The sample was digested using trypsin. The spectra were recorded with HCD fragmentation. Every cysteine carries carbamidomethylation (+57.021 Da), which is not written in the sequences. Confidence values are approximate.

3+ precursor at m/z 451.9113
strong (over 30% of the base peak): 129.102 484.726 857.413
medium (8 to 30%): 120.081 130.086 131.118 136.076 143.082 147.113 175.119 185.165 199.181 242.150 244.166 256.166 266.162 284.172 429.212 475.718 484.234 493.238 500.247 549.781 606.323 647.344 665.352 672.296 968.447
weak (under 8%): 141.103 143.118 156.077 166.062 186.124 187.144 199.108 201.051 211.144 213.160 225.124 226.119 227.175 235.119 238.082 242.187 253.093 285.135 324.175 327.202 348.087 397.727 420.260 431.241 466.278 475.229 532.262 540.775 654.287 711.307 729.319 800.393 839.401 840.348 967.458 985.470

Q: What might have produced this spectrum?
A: [Carbamyl]-VLLQGKGDSEHK, 0.99

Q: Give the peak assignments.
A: y1-H2O 129.10; y1-NH3 130.09; b1 143.08; y1 147.11; int. GK 186.12; int. LL-CO 199.18; int. LL 227.18; int. LQ 242.15; b2 256.17; y2-H2O 266.16; y2 284.17; y8^2 429.21; y9-H2O^2 484.23; y9-NH3^2 484.73; y9^2 493.24; y4 500.25; y10-H2O^2 540.78; y10^2 549.78; y11^2 606.32; y6-H2O 654.29; y6 672.30; y7 800.39; y8-H2O 839.40; y8 857.41; y9-H2O 967.46; y9-NH3 968.45; y9 985.47

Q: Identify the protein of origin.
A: Myosin-9 (MYH9, P35579), residues 1235 to 1246.

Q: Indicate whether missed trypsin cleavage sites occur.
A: n = 1; after K6.